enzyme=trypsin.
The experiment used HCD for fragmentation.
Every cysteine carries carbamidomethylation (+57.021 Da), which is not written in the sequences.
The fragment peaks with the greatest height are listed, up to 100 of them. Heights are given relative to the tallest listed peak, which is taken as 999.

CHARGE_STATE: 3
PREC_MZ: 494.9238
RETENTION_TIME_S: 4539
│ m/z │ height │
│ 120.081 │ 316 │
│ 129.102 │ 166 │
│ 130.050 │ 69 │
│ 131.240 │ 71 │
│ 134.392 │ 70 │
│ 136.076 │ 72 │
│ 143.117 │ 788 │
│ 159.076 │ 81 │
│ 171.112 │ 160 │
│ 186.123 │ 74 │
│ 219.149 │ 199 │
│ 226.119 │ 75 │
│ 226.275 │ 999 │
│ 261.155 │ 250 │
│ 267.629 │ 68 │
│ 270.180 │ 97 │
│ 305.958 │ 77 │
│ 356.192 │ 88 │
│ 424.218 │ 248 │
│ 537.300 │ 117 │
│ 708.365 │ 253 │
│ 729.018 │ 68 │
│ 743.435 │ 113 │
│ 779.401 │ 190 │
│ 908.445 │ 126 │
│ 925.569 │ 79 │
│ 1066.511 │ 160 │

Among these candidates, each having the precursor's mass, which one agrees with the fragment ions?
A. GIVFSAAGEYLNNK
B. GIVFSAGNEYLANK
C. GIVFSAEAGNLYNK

Choice C, GIVFSAEAGNLYNK. Matched b and y ions by option: 5 for A, 5 for B and 9 for C.

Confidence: 99%
Explained peaks: 261.155: y2, 424.218: y3, 537.300: y4, 708.365: y6, 779.401: y7, 908.445: y8, 1066.511: y10, 171.112: b2, 270.180: b3, 129.102: y1-H2O, 143.117: a2, 159.076: int SA, 356.192: int AGNL, 120.081: imm(F), 136.076: imm(Y)